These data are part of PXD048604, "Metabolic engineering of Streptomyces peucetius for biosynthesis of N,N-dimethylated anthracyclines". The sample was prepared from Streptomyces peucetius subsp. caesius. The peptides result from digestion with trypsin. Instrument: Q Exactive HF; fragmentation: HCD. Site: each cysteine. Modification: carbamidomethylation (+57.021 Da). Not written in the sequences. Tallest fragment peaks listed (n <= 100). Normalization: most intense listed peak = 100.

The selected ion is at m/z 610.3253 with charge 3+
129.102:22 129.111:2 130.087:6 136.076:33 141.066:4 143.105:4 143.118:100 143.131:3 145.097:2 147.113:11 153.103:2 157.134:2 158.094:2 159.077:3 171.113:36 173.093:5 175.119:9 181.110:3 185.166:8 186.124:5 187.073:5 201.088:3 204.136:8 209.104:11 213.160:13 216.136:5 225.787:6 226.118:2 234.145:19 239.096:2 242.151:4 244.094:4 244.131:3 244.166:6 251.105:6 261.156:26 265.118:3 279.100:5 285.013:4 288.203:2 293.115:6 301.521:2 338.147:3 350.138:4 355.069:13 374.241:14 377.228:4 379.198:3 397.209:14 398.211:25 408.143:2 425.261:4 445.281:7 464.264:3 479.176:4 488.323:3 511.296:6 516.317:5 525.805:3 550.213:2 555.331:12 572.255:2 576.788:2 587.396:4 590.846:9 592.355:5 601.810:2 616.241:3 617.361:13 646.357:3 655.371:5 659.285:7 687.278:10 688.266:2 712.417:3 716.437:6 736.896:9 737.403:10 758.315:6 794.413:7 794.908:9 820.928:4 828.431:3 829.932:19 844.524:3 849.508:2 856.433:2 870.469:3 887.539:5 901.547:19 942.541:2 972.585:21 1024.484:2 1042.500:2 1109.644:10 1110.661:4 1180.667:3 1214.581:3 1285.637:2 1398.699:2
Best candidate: AVADYEAHAGKVTAALGGK
Match confidence: 0.99
Also possible: -
Precursor mass error: +3.4 ppm | Share of listed intensity explained: 67% | Bonds covered: 17 of 18 | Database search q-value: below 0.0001 | Measured neutral mass: 1827.954 Da | Residues whose order the peaks leave open: A1-V2
Peaks accounted for: y(1)-H2O 129.102 | y(1)-NH3 130.087 | immonium Y 136.076 | a(2) 143.118 | TA-CO internal 145.097 | y(1) 147.113 | b(2)-H2O 153.103 | AD-CO internal 159.077 | b(2) 171.113 | TA internal 173.093 | AH-CO internal 181.110 | y(2)-H2O 186.124 | AD internal 187.073 | EA internal 201.088 | y(2) 204.136 | AH internal 209.104 | b(3) 242.151 | y(3)-NH3 244.131 | DY-CO internal 251.105 | y(3) 261.156 | YE-CO internal 265.118 | DY internal 279.100 | YE internal 293.115 | EAH internal 338.147 | ADY internal 350.138 | y(4) 374.241 | DYE internal 408.143 | y(5) 445.281 | ADYE internal 479.176 | y(6) 516.317 | y(12) 2+ 555.331 | y(13) 2+ 590.846 | y(7) 617.361 | y(14)-H2O 2+ 646.357 | y(14) 2+ 655.371 | y(8) 716.437 | y(15) 2+ 736.896 | y(15) 2+ iso1 737.403 | y(16) 2+ 794.413 | y(16) 2+ iso1 794.908 | y(17)-H2O 2+ 820.928 | y(17) 2+ 829.932 | y(9) 844.524 | y(18)-H2O 2+ 870.469 | y(10) 901.547 | y(11) 972.585 | y(12) 1109.644 | y(13) 1180.667